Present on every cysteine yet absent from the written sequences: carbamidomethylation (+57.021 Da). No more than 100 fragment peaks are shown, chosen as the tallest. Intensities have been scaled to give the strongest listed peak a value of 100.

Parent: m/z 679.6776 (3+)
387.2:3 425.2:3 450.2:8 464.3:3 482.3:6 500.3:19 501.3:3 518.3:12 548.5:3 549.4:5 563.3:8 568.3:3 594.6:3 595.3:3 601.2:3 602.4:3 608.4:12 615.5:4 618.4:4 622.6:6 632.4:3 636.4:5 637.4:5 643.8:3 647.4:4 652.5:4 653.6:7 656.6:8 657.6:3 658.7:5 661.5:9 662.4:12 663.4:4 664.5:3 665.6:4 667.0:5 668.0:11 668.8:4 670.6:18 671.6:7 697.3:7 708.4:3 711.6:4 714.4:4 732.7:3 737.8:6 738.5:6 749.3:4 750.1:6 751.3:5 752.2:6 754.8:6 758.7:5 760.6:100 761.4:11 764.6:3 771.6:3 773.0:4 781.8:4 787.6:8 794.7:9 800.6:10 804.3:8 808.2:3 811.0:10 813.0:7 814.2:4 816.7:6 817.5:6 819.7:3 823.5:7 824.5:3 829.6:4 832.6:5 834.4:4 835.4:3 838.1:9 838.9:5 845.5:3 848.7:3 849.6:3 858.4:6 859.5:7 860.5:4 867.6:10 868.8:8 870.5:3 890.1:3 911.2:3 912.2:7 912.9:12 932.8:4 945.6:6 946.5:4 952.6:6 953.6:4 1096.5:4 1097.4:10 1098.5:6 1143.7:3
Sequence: ATMTIPDQNLEFLISESK
Estimated probability: 0.99
PTMs: none
Calculated mass: 2036.0136 Da
Share of listed intensity explained: 31%
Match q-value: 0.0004
Residues the ladder does not order: A1-M3, T4-I5, P6-Q8, N9-L10, F12-L13, E16-K18
Peak identities: 450.2 is y_4, 500.3 is b_5-H2O, 501.3 is b_5-H2O iso1, 518.3 is b_5, 563.3 is y_5, 760.6 is y_13²⁺, 794.7 is b_14²⁺, 823.5 is y_7, 824.5 is y_7 iso1, 838.1 is b_15²⁺, 858.4 is b_8, 867.6 is y_15²⁺, 952.6 is y_8, 953.6 is y_8 iso1

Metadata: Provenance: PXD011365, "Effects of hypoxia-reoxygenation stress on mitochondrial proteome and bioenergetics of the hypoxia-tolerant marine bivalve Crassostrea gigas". The origin of the sample is Magallana gigas. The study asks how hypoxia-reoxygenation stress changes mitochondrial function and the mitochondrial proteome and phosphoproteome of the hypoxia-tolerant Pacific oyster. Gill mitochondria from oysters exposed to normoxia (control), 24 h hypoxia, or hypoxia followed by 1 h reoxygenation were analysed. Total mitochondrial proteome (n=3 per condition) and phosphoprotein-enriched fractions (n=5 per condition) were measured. The peptides result from digestion with trypsin. MS2 resolution: low (0.5 m/z tolerance).